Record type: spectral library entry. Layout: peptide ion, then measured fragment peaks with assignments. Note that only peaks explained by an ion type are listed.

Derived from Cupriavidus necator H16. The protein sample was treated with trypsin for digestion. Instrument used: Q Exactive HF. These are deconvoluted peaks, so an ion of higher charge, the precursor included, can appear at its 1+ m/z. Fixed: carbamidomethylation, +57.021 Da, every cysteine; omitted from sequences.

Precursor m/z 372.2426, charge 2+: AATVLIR
- 115.087 | 94 a2
- 143.082 | 46 b2
- 158.092 | 8 y1-NH3
- 173.129 | 57 internal TV-CO
- 175.119 | 70 y1
- 183.113 | 25 internal TV-H2O
- 185.165 | 5 internal VL-CO
- 199.181 | 16 internal LI-CO
- 201.123 | 23 internal TV
- 213.160 | 7 internal VL
- 226.120 | 19 b3-H2O
- 227.175 | 9 internal LI
- 244.130 | 10 b3
- 271.177 | 14 y2-NH3
- 288.203 | 29 y2
- 314.209 | 6 internal TVL
- 384.264 | 7 y3-NH3
- 401.287 | 100 y3
- 500.357 | 28 y4
- 601.403 | 55 y5
- 654.431 | 7 y6-H2O
- 672.445 | 7 y6
Conf.: 99%

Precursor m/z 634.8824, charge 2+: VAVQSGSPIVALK
- 101.071 | 23 immonium Q
- 129.103 | 31 y1-H2O
- 130.087 | 15 y1-NH3
- 143.118 | 54 a2
- 147.113 | 19 y1
- 171.113 | 100 b2
- 183.149 | 24 internal PI-CO
- 198.088 | 5 internal QS-H2O
- 211.144 | 14 internal PI
- 216.097 | 5 internal QS
- 228.135 | 23 internal VQ
- 260.195 | 6 y2
- 270.181 | 15 b3
- 299.172 | 6 internal AVQ
- 310.214 | 6 internal PIV
- 331.234 | 18 y3
- 355.197 | 5 internal GSPI
- 430.302 | 10 y4
- 640.440 | 19 y6
- 784.491 | 12 y8
- 871.524 | 34 y9
- 982.553 | 11 y10-NH3
- 999.574 | 11 y10
Conf.: 99%

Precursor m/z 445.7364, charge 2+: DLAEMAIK
- 104.053 | 6 immonium M
- 129.102 | 9 y1-H2O
- 130.086 | 7 y1-NH3
- 147.113 | 17 y1
- 173.092 | 2 internal AE-CO
- 201.087 | 8 internal AE
- 201.124 | 100 a2
- 203.086 | 2 internal MA
- 229.118 | 11 b2
- 260.196 | 6 y2
- 331.234 | 4 y3
- 332.128 | 11 internal AEM
- 403.164 | 13 internal AEMA
- 462.274 | 6 y4
- 591.312 | 3 y5
- 662.356 | 18 y6
Conf.: 99%